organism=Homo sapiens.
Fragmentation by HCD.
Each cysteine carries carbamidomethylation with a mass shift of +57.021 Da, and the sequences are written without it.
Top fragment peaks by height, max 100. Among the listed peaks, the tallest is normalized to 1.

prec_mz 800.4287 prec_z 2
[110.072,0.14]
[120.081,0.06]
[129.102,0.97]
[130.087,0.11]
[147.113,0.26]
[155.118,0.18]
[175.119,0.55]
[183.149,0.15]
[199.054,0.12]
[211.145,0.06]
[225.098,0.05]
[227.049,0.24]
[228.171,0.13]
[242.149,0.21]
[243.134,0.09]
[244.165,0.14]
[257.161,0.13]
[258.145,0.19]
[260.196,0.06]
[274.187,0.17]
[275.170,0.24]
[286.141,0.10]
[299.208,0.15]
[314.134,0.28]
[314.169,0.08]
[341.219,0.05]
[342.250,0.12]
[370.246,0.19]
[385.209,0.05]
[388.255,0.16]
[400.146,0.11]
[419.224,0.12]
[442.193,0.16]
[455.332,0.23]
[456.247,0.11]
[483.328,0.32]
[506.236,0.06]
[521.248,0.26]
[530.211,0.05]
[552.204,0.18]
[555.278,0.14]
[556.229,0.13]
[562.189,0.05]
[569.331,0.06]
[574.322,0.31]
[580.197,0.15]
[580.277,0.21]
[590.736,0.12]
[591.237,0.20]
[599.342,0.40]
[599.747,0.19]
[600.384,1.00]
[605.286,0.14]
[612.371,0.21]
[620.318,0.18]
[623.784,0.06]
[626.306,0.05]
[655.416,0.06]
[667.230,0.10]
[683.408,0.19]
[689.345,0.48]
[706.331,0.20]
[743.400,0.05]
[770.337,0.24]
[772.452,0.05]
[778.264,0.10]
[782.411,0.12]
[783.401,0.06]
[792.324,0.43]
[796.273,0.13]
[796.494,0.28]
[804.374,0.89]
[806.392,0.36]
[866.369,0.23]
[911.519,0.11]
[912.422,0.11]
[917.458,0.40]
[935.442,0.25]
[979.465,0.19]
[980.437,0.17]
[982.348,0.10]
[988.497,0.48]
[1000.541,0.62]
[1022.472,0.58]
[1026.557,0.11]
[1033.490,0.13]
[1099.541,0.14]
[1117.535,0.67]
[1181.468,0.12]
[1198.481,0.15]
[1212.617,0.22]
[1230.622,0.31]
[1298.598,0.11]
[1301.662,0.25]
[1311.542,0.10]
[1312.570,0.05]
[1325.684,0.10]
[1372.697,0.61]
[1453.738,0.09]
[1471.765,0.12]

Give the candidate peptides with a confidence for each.
KVAAIEALN(+0.98)DGELQK
Est. probability: 90%
Also possible: none

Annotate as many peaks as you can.
129.10 [y1-18], 804.37 [y7], 1117.54 [y10], 1372.70 [y13], 689.35 [y6], 988.50 [y9], 917.46 [y8], 483.33 [b5], 1230.62 [y11], 574.32 [y5], 796.49 [b8], 147.11 [y1], 1301.66 [y12], 275.17 [y2], 455.33 [a5], 1212.62 [b12], 612.37 [b6], 242.15 [internal-VAA], 683.41 [b7], 258.15 [y2-17], 370.25 [b4], 388.26 [y3], 299.21 [b3], 257.16 [y2-18], 228.17 [b2], 342.25 [a4], 1471.77 [y14], 1026.56 [b10], 130.09 [y1-17], 911.52 [b9], 1325.68 [b13], 1453.74 [b14], 314.17 [internal-AIE], 655.42 [a7], 211.15 [b2-17], 385.21 [internal-AAIE]

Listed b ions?
b2, b3, b4, b5, b6, b7, b8, b9, b10, b12, b13 and b14.

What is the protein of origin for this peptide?
Putative protein FAM10A4 (ST13P4, Q8IZP2), residues 114 to 128; it is shared, with other genes numbering 1.

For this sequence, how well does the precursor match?
Theory gives m/z 800.4331; the error is then -5.4 ppm.